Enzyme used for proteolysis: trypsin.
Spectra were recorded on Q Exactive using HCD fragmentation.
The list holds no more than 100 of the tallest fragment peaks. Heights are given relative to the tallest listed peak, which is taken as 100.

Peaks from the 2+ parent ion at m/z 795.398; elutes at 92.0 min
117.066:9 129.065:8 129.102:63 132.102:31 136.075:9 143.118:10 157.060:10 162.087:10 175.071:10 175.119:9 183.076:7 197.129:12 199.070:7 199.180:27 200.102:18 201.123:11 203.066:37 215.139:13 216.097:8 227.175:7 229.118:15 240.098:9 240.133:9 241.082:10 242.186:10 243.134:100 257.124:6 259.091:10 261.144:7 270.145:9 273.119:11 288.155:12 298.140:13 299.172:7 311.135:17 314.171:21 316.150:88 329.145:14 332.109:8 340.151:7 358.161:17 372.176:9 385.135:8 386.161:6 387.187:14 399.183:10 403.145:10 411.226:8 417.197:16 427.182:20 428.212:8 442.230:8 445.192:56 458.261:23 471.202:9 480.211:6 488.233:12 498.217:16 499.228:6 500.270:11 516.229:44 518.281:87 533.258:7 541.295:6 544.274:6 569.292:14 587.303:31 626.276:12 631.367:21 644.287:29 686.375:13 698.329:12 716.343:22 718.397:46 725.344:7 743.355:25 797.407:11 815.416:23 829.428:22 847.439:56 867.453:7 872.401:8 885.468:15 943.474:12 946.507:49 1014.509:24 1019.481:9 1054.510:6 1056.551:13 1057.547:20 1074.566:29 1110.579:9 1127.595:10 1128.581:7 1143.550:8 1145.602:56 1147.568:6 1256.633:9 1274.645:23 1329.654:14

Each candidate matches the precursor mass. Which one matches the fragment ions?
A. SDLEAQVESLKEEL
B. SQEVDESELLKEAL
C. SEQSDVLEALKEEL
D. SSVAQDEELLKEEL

The answer is A, SDLEAQVESLKEEL.

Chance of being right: 99%
Matched peaks: 132.102 y1; 261.144 y2; 518.281 y4; 631.367 y5; 718.397 y6; 847.439 y7; 946.507 y8; 1074.566 y9; 1145.602 y10; 1274.645 y11; 203.066 b2; 316.150 b3; 445.192 b4; 516.229 b5; 644.287 b6; 743.355 b7; 872.401 b8; 1329.654 b12; 243.134 y2-H2O; 372.176 y3-H2O; 500.270 y4-H2O; 829.428 y7-H2O; 1056.551 y9-H2O; 1057.547 y9-NH3; 1127.595 y10-H2O; 1128.581 y10-NH3; 1256.633 y11-H2O; 298.140 b3-H2O; 427.182 b4-H2O; 498.217 b5-H2O; 626.276 b6-H2O; 725.344 b7-H2O; 1054.510 b10-H2O; 175.071 a2; 288.155 a3; 417.197 a4; 488.233 a5; 200.102 int AQ; 201.123 int SL; 229.118 int DL; 241.082 int EE-H2O; 242.186 int LK; 259.091 int EE; 299.172 int AQV; 311.135 int EAQ-H2O; 314.171 int LEA; 329.145 int EAQ; 340.151 int DLE-H2O; 358.161 int DLE; 387.187 int KEE; 428.212 int EAQV; 442.230 int LEAQ; 458.261 int ESLK